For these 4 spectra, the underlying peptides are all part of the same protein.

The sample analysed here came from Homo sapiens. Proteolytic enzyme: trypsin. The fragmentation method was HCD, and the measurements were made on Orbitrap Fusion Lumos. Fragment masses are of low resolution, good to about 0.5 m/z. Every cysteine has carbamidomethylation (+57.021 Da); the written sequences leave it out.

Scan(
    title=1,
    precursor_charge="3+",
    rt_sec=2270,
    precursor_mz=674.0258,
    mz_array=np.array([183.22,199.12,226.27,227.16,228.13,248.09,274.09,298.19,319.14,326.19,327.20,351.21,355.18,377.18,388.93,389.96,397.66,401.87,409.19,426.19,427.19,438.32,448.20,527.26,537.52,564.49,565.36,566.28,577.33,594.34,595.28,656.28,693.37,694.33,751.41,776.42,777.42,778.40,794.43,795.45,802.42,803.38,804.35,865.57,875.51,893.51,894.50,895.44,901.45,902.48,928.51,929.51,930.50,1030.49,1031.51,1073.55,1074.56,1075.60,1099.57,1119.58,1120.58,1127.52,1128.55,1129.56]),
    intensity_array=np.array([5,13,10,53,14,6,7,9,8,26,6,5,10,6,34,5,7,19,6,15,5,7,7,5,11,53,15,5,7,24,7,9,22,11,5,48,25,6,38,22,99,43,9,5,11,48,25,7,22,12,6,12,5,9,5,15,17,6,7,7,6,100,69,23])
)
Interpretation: KPEAPAVTVPEVPQEATEK
Confidence in the match: 99%
Next best: nothing close
Identified fragments:
226.27 → b2
355.18 → b3
377.18 → y3
397.66 → b8^2
401.87 → y7^2
409.19 → b4-NH3
426.19 → b4
427.19 → b4 13C
438.32 → b9-H2O^2
448.20 → y4
564.49 → y10^2
594.34 → b6
595.28 → b6 13C
693.37 → b7
694.33 → b7 13C
776.42 → b8-H2O
794.43 → b8
795.45 → b8 13C
802.42 → y7
803.38 → y7 13C
875.51 → b9-H2O
893.51 → b9
894.50 → b9 13C
901.45 → y8
902.48 → y8 13C
928.51 → b18-H2O^2
1030.49 → y9
1031.51 → y9 13C
1119.58 → b11
1120.58 → b11 13C
1127.52 → y10
1128.55 → y10 13C

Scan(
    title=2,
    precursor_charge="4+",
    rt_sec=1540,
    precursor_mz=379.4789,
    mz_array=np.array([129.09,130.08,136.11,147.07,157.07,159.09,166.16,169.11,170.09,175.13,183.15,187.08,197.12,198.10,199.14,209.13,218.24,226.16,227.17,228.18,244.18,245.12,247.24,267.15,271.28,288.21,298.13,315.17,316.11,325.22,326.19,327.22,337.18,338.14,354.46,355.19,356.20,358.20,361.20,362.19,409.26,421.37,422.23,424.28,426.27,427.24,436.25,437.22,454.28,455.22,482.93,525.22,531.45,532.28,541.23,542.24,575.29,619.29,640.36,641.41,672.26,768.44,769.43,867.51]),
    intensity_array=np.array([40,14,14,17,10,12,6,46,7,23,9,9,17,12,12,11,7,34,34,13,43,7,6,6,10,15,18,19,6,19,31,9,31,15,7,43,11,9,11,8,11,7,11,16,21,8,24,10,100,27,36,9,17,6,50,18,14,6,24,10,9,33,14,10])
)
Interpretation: KPEVPPVKVPEAPK
Confidence in the match: 99%
Next best: nothing close
Identified fragments:
129.09 → y1-H2O
147.07 → y1
209.13 → b2-NH3
226.16 → b2
244.18 → y2
271.28 → y5^2
298.13 → y3-NH3
315.17 → y3
337.18 → b3-H2O
355.19 → b3
356.20 → b3 13C
426.27 → y4-H2O or a4
436.25 → b4-H2O
454.28 → b4
455.22 → b4 13C
482.93 → y9^2
531.45 → y10^2
541.23 → y5
542.24 → y5 13C
640.36 → y6
641.41 → y6 13C
768.44 → y7
769.43 → y7 13C
867.51 → y8

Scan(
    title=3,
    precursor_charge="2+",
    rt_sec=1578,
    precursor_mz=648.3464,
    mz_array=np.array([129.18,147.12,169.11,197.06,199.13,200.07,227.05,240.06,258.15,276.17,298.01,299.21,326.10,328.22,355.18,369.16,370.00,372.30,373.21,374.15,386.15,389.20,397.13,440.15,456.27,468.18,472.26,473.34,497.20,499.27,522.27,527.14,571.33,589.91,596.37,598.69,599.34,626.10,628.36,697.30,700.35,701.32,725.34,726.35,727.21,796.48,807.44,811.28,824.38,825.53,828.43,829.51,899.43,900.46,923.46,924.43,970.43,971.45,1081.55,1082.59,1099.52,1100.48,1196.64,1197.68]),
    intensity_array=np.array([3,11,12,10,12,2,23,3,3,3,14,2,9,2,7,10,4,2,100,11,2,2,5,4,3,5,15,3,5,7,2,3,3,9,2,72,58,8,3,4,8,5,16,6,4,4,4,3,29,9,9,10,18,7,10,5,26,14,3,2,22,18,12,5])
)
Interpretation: VPEAAQEVVPEK
Confidence in the match: 99%
Next best: nothing close
Identified fragments:
147.12 → y1
169.11 → a2
197.06 → b2
258.15 → y2-H2O
276.17 → y2
298.01 → a3
326.10 → b3
355.18 → y3-H2O
369.16 → a4
373.21 → y3
374.15 → y3 13C
397.13 → b4
440.15 → a5
468.18 → b5
472.26 → y4
473.34 → y4 13C
571.33 → y5
589.91 → y11-H2O^2
596.37 → b6
598.69 → y11^2
697.30 → a7
700.35 → y6
701.32 → y6 13C
725.34 → b7
726.35 → b7 13C
796.48 → a8
807.44 → b8-NH3
824.38 → b8
825.53 → b8 13C
828.43 → y7
899.43 → y8
900.46 → y8 13C
923.46 → b9
924.43 → b9 13C
970.43 → y9
971.45 → y9 13C
1081.55 → y10-H2O
1099.52 → y10
1100.48 → y10 13C
1196.64 → y11
1197.68 → y11 13C

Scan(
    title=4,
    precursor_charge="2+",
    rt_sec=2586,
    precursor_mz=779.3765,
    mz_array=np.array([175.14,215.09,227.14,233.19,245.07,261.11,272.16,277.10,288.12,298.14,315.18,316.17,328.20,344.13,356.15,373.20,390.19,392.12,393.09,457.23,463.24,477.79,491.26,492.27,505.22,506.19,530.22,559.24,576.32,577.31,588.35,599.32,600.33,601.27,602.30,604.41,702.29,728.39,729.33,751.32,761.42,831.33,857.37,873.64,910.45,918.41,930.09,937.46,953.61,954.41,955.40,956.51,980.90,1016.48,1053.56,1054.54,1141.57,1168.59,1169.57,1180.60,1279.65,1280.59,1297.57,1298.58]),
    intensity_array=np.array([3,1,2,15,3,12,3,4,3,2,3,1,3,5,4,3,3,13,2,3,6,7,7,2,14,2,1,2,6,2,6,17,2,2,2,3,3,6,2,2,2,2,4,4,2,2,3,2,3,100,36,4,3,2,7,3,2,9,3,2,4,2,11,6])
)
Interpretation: IFEDVPEEPETPR
Confidence in the match: 99%
Next best: nothing close
Identified fragments:
175.14 → y1
233.19 → a2
261.11 → b2
272.16 → y2
356.15 → y3-NH3
373.20 → y3
390.19 → b3
477.79 → y8^2
505.22 → b4
506.19 → b4 13C
576.32 → a5
599.32 → y5
600.33 → y5 13C
604.41 → b5
728.39 → y6
729.33 → y6 13C
857.37 → y7
954.41 → y8
955.40 → y8 13C
1053.56 → y9
1054.54 → y9 13C
1168.59 → y10
1169.57 → y10 13C
1279.65 → y11-H2O
1297.57 → y11
1298.58 → y11 13C

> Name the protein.
Isoform 12 of Titin (TTN, Q8WZ42-12).